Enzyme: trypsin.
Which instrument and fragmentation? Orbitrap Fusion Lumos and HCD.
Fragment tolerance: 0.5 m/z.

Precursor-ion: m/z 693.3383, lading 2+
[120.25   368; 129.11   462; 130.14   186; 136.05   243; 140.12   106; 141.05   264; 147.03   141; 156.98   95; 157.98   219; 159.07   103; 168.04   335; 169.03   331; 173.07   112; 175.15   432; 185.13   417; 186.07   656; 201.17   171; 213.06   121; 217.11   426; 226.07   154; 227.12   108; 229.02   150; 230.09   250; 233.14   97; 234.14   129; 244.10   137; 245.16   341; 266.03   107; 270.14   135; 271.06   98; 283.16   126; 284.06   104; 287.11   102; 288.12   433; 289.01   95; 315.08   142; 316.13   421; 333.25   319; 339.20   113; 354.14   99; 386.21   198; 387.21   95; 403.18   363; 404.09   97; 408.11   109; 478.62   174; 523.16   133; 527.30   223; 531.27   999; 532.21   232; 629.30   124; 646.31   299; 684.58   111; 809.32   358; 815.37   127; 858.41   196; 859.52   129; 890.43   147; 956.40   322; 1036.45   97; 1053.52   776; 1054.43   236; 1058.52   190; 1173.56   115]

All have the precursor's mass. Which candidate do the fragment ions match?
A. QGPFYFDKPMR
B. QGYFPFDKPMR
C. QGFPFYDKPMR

QGFPFYDKPMR, listed as C.

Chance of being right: 0.99
Assignments: 120.25 is imm F | 136.05 is imm Y | 157.98 is a2 or y1-NH3 | 168.04 is b2-H2O | 175.15 is y1 | 186.07 is b2 | 288.12 is y2-H2O | 315.08 is b3-H2O | 316.13 is b3-NH3 | 333.25 is b3 | 386.21 is y3-NH3 | 403.18 is y3 | 404.09 is y3 13C | 478.62 is y7++ | 527.30 is y8++ | 531.27 is y4 | 532.21 is y4 13C | 629.30 is y5-NH3 or y10++ | 646.31 is y5 | 684.58 is precursor-H2O++ | 809.32 is y6 | 956.40 is y7 | 1036.45 is y8-NH3 | 1053.52 is y8 | 1054.43 is y8 13C